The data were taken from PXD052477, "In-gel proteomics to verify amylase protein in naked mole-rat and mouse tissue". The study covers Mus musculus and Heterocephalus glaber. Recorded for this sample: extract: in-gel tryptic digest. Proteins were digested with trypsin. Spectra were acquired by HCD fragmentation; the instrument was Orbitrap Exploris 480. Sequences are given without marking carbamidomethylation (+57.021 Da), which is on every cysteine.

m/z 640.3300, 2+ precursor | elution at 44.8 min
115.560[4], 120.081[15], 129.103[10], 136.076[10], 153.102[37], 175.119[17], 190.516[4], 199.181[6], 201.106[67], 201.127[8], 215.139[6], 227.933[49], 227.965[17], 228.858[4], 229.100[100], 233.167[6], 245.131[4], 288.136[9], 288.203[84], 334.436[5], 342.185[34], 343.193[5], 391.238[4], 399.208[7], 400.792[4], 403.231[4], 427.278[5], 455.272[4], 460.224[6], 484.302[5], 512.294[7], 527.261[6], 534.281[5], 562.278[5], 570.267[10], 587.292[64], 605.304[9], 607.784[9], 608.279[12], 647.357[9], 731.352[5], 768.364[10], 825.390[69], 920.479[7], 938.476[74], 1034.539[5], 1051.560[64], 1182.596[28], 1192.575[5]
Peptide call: PMILGYW(ox)DLR (good, 90%)
Theoretical neutral mass: 1278.6431 Da
Explained intensity: 70%
Bond coverage: 9 of 9
Protein match: Glutathione S-transferase (LOC101705794, A0AAX6PK27)
Protein positions: 2-11
Residues whose order the peaks leave open: none
Identified fragments: b2 (229.100) | y2 (288.203) | y7 (938.476) | y6 (825.390) | a2 (201.106) | y8 (1051.560) | y4-H2O (587.292) | b3 (342.185) | y9 (1182.596) | y1 (175.119) | y5 (768.364) | imm(Y) (136.076) | y4 (605.304) | b5 (512.294) | y8-NH3 (1034.539) | a4 (427.278) | y3 (403.231) | b4 (455.272) | internal-MI (245.131)